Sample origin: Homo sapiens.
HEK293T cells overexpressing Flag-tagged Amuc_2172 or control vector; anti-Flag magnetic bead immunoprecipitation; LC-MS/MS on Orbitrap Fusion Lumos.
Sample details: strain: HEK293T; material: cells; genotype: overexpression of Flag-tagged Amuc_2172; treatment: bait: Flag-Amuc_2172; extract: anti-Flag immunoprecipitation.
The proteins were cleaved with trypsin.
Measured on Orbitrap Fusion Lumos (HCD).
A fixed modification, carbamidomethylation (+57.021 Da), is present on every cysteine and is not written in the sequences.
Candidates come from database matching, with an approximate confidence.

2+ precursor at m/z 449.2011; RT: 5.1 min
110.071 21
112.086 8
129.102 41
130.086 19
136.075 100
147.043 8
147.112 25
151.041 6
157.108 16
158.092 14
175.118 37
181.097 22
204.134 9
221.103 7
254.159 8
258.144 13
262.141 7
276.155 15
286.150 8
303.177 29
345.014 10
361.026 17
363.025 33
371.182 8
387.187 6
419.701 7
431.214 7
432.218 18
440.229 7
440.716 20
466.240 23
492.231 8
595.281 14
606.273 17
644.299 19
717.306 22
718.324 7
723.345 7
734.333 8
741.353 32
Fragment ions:
147.112 y1 +K
276.155 y2 +E
492.231 y4 +SE
606.273 y5 +N
734.333 y6 +Q
129.102 y1-H2O
130.086 y1-NH3
258.144 y2-H2O
387.187 y3-H2O
717.306 y6-NH3
136.075 imm(Y)
First choice: YQNSEEK (0.99)
Modifications: none
Molecular formula: C37H56N10O16
Monoisotopic mass: 896.3876 Da
Matched intensity: 39%
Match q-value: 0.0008
Species: Homo sapiens
Order not fixed by the main ion series: S4-E5